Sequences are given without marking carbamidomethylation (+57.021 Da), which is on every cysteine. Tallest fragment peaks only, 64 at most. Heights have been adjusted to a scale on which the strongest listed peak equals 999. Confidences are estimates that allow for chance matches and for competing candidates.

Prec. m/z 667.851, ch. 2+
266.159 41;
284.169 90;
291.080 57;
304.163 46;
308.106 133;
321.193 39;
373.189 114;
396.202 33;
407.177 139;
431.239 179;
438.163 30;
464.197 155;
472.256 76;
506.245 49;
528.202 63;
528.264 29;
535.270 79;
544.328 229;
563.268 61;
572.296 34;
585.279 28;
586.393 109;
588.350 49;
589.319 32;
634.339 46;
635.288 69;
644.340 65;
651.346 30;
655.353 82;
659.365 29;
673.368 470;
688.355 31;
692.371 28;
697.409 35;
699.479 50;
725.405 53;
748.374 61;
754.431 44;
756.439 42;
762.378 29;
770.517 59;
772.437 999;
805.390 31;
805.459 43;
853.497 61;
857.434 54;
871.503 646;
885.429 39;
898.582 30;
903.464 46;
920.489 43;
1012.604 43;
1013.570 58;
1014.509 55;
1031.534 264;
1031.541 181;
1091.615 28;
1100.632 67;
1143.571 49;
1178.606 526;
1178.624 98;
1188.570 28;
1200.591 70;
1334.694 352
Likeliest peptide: GVFCVVEIFHK
Probability: 99%
PTMs: only the fixed ones
Theoretical neutral mass: 1333.6853 Da
Matched intensity: 68%
Protein match: Trichohyalin-like protein 1 (Tchhl1, Q9D3P1)
Protein positions: 7-17
Ions assigned: y6 772.437, y7 871.503, y9 1178.606, y5 673.368, parent 1334.694, y8 1031.534, y4 544.328, y3 431.239, b4 464.197, internal VFC 407.177, internal FC 308.106, y2 284.169, y5-H2O 655.353, a5 535.270, b5 563.268, y7-H2O 853.497, y8-NH3 1014.509, internal VFCV 506.245, b3 304.163, y6-H2O 754.431, b10 1188.570

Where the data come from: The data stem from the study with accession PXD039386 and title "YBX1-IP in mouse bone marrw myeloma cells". The sample derives from Mus musculus. Experimental condition: material: bone marrow myeloma cells; treatment: immunoprecipitation with anti-YBX1 antibody; extract: YBX1 immunoprecipitate, in-gel trypsin digest. Cleavage enzyme: trypsin. MS2 spectra: CID, acquired on Q Exactive HF.